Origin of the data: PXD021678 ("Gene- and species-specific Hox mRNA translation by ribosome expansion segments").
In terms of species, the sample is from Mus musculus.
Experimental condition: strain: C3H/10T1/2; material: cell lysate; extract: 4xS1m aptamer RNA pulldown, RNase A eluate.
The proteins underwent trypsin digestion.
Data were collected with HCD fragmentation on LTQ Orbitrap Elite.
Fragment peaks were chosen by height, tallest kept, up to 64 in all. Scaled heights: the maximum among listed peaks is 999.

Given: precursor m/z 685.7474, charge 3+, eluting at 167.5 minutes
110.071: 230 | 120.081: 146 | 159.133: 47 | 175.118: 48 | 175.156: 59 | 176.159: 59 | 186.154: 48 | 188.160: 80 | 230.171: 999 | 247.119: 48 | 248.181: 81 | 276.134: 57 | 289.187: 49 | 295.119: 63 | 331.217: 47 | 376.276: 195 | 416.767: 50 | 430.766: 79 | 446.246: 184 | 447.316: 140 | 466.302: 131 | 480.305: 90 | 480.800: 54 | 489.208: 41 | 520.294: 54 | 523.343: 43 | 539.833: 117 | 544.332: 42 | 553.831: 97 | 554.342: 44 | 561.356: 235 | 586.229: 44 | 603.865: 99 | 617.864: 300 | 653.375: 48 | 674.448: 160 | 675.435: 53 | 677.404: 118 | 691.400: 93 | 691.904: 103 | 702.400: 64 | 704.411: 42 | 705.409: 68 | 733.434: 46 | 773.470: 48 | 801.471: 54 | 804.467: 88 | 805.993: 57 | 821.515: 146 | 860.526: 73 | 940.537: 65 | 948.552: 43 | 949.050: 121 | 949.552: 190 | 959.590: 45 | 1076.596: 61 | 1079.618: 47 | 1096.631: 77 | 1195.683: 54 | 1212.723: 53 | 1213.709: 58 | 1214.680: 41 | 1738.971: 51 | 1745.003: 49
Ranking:
- (+229.16)-TDGK(+229.16)VFQFLNAK(+229.16)	very high
Modifications: a TMT 6/10/11-plex tag on the N-terminus, a TMT 6/10/11-plex tag on K4 and a TMT 6/10/11-plex tag on K12
Theoretical neutral mass: 2054.2133 Da
Mass error: +3.4 ppm
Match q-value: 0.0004
Protein: Large ribosomal subunit protein eL24 (Rpl24, Q8BP67)
Residues: 24-35
Measured neutral mass: 2054.220 Da
Stretches of unproven order: G3-K4
Fragment annotation: y1 376.276 | y2 447.316 | y3 561.356 | y4 674.448 | y5 821.515 | y6 949.552 | y7 1096.631 | y8 1195.683 | b1 331.217 | b2 446.246 | b4 860.526 | b4²⁺ 430.766 | b5 959.590 | b5²⁺ 480.305 | b6²⁺ 553.831 | b7²⁺ 617.864 | b8²⁺ 691.400 | y3-NH3 544.332 | y5-NH3 804.467 | y7-NH3 1079.618 | internal-FQ 276.134 | imm. F 120.081 | cleaved tag 230.171 | b8²⁺ iso1 691.904